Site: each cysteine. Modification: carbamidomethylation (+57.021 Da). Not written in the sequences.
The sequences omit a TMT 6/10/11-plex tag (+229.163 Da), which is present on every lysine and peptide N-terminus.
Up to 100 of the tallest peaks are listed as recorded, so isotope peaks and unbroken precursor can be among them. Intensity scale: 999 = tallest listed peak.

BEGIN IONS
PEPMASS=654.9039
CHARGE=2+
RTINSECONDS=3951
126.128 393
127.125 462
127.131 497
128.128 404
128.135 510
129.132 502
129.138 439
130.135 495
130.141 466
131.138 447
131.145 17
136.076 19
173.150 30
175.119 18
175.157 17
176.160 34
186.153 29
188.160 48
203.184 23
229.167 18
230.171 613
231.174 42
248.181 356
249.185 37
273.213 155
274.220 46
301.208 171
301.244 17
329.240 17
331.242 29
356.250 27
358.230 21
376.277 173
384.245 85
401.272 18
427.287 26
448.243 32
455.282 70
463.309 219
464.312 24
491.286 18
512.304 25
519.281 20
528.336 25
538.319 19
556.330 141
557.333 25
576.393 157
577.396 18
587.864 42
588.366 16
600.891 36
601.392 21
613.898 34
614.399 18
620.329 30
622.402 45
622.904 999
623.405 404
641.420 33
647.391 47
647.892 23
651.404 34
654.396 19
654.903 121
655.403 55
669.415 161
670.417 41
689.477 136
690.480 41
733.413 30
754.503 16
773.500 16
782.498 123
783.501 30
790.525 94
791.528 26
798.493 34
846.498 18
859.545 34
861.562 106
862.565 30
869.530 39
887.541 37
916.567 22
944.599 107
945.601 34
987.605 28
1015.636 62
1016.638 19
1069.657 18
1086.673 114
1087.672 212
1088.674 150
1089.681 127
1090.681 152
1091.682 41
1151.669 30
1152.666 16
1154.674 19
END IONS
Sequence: AM[Oxidation]ATLLSK [0.99]
Modifications: oxidation on M2; Monoisotopic mass: 1307.7889 Da; Error: +3.4 ppm; Explained intensity: 79%; Taxon: Mus musculus; Neutral mass: 1307.793 Da
Interpreted peaks: 376.28 y1 +K, 463.31 y2 +S, 576.39 y3 +L, 689.48 y4 +L, 790.53 y5 +T, 861.56 y6 +A, 301.21 b1 +A, 448.24 b2 +M[Oxidation], 519.28 b3 +A, 620.33 b4 +T, 733.41 b5 +L, 846.50 b6 +L, 773.50 y5-NH3, 944.60 y7-CH4SO, 384.25 b2-CH4SO, 455.28 b3-CH4SO, 556.33 b4-CH4SO, 669.42 b5-CH4SO, 782.50 b6-CH4SO, 869.53 b7-CH4SO, 273.21 a1, 491.29 a3, 622.90 parent-CH4SO++, 654.90 parent++, 230.17 whole tag, 126.13 reporter, 127.13 reporter, 127.13 reporter, 128.13 reporter, 128.14 reporter, 129.13 reporter, 129.14 reporter, 130.14 reporter, 130.14 reporter, 131.14 reporter, 131.15 reporter, 231.17 whole tag isotope, 464.31 y2 isotope, 557.33 b4-CH4SO isotope, 577.40 y3 isotope, 623.41 parent-CH4SO++ isotope, 655.40 parent++ isotope, 670.42 b5-CH4SO isotope, 690.48 y4 isotope, 783.50 b6-CH4SO isotope, 791.53 y5 isotope, 862.57 y6 isotope, 945.60 y7-CH4SO isotope

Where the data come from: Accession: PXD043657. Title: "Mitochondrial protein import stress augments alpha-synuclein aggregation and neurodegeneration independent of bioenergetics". This one is from Mus musculus. Recorded for this sample: material: spinal cord, Triton X-100 insoluble fraction; extract: 0.5% Triton X-100 insoluble fraction. Cleavage enzyme: trypsin. The instrument was Orbitrap Fusion Lumos.